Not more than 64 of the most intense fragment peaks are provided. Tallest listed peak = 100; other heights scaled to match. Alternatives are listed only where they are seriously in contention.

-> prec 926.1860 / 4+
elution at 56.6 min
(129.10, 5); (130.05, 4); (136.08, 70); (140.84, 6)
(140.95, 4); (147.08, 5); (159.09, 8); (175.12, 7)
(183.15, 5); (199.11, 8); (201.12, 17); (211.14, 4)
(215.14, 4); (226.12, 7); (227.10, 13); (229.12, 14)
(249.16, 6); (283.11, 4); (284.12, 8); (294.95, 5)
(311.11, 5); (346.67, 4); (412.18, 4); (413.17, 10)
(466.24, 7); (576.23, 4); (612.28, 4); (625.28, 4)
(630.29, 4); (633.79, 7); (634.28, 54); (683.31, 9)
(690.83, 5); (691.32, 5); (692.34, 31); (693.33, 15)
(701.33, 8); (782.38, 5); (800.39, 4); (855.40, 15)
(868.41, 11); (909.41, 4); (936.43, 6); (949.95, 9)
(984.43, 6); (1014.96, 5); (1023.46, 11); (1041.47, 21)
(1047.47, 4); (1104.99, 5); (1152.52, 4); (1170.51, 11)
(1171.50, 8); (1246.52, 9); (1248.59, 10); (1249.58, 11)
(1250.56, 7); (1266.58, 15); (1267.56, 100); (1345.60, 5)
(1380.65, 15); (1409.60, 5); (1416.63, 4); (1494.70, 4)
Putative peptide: VEGGTWAVYERPN[Deamidated]FAGYM[Oxidation]YILPQ[Deamidated]GEYPEYQR
Probability: 75%
Alternative assignments: VEGGTWAVYER[Deamidated]PNFAGYM[Oxidation]YILPQ[Deamidated]GEYPEYQR (5%); other (20%)
Fragment ions under the best match: {"175.12": "y1", "466.24": "y3", "692.34": "y5", "346.67": "y5²⁺", "855.40": "y6", "984.43": "y7", "1041.47": "y8", "1170.51": "y9", "1267.56": "y10", "634.28": "y10²⁺", "1380.65": "y11", "690.83": "y11²⁺", "229.12": "b2", "630.29": "b6", "701.33": "b7", "800.39": "b8", "1248.59": "b11", "868.41": "b16²⁺", "949.95": "b17²⁺", "1023.46": "b18²⁺", "1104.99": "b19²⁺", "1266.58": "b22²⁺", "1152.52": "y9-H2O", "625.28": "y10-H2O²⁺", "612.28": "b6-H2O", "683.31": "b7-H2O", "782.38": "b8-H2O", "1014.96": "b18-NH3²⁺", "201.12": "a2", "183.15": "int(LP-CO)", "199.11": "int(PQ[Deamidated]-CO)", "211.14": "int(LP)", "227.10": "int(PQ[Deamidated])", "283.11": "int(YM[Oxidation]-CO)", "284.12": "int(PQ[Deamidated]G)", "311.11": "int(YM[Oxidation])", "413.17": "int(PQ[Deamidated]GE)", "576.23": "int(PQ[Deamidated]GEY)", "136.08": "imm. Y", "159.09": "imm. W"}

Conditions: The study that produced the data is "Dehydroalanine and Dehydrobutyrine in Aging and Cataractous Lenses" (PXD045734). Organism(s): Homo sapiens. Lens regions homogenized and split into water-soluble, urea-soluble and urea-insoluble fractions; reduced, alkylated, trypsin-digested, STAGE-tip cleaned; nanoLC C18 90-min gradient, Q Exactive Plus, data-dependent HCD MS/MS. Sample details: material: lens fiber cells; extract: urea-insoluble fraction; lens region: inner nucleus. The peptides come from proteins digested with trypsin. These are HCD spectra.